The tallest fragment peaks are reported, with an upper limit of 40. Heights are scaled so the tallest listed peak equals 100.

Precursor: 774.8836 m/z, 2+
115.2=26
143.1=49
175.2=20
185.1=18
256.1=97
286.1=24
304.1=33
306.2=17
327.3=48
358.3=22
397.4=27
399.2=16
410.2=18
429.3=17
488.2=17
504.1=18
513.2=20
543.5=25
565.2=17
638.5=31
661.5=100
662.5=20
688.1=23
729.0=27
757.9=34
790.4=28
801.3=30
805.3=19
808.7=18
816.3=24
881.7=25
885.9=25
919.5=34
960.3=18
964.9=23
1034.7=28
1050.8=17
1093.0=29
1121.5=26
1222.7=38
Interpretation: (+43.01)-VLATSDEEPFIER
Confidence: 90%
Modified residues: carbamylation on the N-terminus; Elemental formula: C67H105N17O25; Error: +3.8 ppm; Intensity explained: 55%; Organism: Methylorubrum extorquens; Measured neutral mass: 1547.753 Da; Order taken from the database: P9-I11
Identified fragments: 661.5 = y5; 256.1 = b2; 143.1 = b1; 327.3 = b3; 1222.7 = y10; 919.5 = y7; 304.1 = y2; 638.5 = y11-H2O²⁺; 1034.7 = y8; 790.4 = y6; 1121.5 = y9; 115.2 = a1; 286.1 = y2-H2O; 662.5 = y5 13C; 175.2 = y1; 410.2 = b4-H2O; 399.2 = y3-H2O

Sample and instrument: The material is from Methylorubrum extorquens PA1. The sample: strain: PA1; material: bacterial cells. Peptides were generated by digestion with trypsin. Spectra were recorded on Orbitrap Fusion using HCD fragmentation. The fragment scans are low resolution (about ±0.5 m/z).